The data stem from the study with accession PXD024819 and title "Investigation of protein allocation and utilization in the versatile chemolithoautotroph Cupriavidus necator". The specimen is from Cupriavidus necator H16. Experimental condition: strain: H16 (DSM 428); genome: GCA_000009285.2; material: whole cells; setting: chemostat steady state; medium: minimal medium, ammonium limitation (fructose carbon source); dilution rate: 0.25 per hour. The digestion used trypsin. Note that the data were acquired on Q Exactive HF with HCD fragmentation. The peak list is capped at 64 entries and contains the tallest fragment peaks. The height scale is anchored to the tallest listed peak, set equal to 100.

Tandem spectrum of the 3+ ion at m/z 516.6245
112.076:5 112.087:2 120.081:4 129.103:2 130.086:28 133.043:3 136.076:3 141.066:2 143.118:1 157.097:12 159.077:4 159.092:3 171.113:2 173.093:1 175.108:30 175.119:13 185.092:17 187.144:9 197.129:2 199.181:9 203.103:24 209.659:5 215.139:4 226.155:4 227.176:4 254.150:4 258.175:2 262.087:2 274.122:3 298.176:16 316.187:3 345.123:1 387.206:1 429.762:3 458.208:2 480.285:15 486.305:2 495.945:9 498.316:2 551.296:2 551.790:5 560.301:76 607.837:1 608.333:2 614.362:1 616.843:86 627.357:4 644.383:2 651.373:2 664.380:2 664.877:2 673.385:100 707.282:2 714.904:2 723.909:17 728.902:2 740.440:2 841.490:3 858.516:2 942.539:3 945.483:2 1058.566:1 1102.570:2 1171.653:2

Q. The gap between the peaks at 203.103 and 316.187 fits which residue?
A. The residue matching the gap of 113.084 is leucine or isoleucine (L/I), residue mass 113.084.

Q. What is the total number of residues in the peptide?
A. Number of residues: 13.

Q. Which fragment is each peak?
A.
  175.119 y1
  258.175 y4++
  644.383 y5
  858.516 y7
  429.762 y7++
  480.285 y8++
  560.301 y9++
  616.843 y10++
  673.385 y11++
  723.909 y12++
  203.103 b2
  316.187 b3
  498.316 y4-NH3
  627.357 y5-NH3
  740.440 y6-NH3
  841.490 y7-NH3
  942.539 y8-NH3
  1102.570 y9-NH3
  551.296 y9-H2O++
  551.790 y9-NH3++
  607.837 y10-H2O++
  608.333 y10-NH3++
  664.380 y11-H2O++
  664.877 y11-NH3++
  714.904 y12-H2O++
  185.092 b2-H2O
  298.176 b3-H2O
  175.108 a2
  187.144 int TL-CO
  197.129 int TL-H2O
  199.181 int LL-CO
  215.139 int TL
  227.176 int LL
  262.087 int C(+57.02)T
  274.122 int LC(+57.02)
  387.206 int LLC(+57.02)
  112.087 immonium R-NH3
  133.043 immonium C(cam)

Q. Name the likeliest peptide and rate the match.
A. TTLLC(+57.02)TTIEALRR (prob. 99%)

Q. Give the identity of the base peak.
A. What appears at m/z 673.385 is y11++, namely the last 11 residues (LLCTTIEALRR), charge 2+.

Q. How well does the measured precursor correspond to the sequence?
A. Theory gives m/z 516.6240; the error is then +1.0 ppm.

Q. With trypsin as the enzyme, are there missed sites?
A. Missed after R12; count 1.

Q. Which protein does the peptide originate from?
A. Hydrogenase maturation factor HypB (hypB, P31902), residues 111 to 123.